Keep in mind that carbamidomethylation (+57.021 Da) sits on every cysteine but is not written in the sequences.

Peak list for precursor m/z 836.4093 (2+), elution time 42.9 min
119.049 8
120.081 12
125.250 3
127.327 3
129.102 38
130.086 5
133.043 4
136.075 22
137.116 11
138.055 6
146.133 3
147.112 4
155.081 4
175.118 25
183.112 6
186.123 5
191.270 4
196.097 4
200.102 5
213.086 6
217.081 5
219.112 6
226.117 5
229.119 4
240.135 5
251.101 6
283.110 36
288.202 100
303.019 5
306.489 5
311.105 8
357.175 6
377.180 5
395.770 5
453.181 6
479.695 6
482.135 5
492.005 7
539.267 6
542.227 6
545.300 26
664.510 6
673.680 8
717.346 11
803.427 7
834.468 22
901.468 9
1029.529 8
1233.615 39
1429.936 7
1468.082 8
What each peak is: y1 +R 175.118, y2 +I 288.202, y5 +AAD 545.300, y7 +GD 717.346, y9 +AL 901.468, y10 +Q 1029.529, y12 +GF 1233.615, b2 +M(ox)Y 311.105, a2 283.110, internal KG 186.123, internal QA 200.102, internal DI 229.119, internal ALGD 357.175, immonium F 120.081, immonium Y 136.075
Top candidate: M(ox)YKGFQALGDAADIR (99%)
Mods: oxidation on M1 | Share of listed intensity explained: 56% | Backbone bonds with an ion: 8 of 14 | Taxon: Homo sapiens

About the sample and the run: Source species: Homo sapiens. Recorded for this sample: strain: MDA-MB-231; material: conditioned medium (secretome); method: SILAC, Q Exactive. The peptides come from proteins digested with trypsin. Fragmentation used: HCD.